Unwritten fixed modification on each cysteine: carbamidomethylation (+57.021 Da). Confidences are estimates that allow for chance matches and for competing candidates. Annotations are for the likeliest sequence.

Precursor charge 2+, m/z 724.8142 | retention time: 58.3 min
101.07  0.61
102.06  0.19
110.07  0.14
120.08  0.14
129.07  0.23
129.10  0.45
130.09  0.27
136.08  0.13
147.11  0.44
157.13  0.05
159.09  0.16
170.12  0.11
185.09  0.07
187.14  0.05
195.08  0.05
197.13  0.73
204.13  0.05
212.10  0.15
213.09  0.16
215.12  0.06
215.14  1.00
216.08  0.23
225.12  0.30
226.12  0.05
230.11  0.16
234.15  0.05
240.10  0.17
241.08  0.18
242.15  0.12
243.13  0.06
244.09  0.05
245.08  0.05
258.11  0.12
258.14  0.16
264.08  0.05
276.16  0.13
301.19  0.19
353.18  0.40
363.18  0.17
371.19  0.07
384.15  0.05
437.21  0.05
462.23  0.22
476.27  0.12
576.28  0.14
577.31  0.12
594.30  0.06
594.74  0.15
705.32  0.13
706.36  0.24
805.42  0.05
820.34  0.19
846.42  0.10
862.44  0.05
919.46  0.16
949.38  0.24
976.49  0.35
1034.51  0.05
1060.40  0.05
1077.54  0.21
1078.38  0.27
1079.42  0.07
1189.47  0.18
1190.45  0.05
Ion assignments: imm(Q) 101.07, a(1) 102.06, y(1)-H2O 129.10, y(1)-NH3 130.09, y(1) 147.11, imm(W) 159.09, a(2) 215.14, b(2)-H2O 225.12, b(2) 243.13, y(2)-H2O 258.14, y(2) 276.16, b(3)-H2O 353.18, b(3) 371.19, y(3) 462.23, y(4) 576.28, y(9)-H2O 2+ 594.74, y(5) 705.32, y(6) 820.34, y(7) 949.38, y(9)-NH3 1189.47
Sequence: EIQEEDENWEK
Est. probability: 0.99
Mods: none
Molecular formula: C61H89N15O26
Calculated mass: 1447.6103 Da
Precursor mass error: +2.4 ppm
Cleavages seen: 9 of 10
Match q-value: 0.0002
Neutral mass: 1447.614 Da
Residues the ladder does not order: E1-I2
Probably co-isolated: EIQTGGGVETLSEK/2 at m/z 724.37, with y(3) 363.18, y(4) 476.27, y(5) 577.31, y(6) 706.36, y(7) 805.42, y(9) 919.46, y(10) 976.49, y(11) 1077.54

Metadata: The analysed material came from Mytilus edulis. The sample: material: digestive gland mitochondria; extract: phosphoprotein enrichment; treatment: normoxic control. Cleavage enzyme: trypsin. For these measurements the instrument was Q Exactive.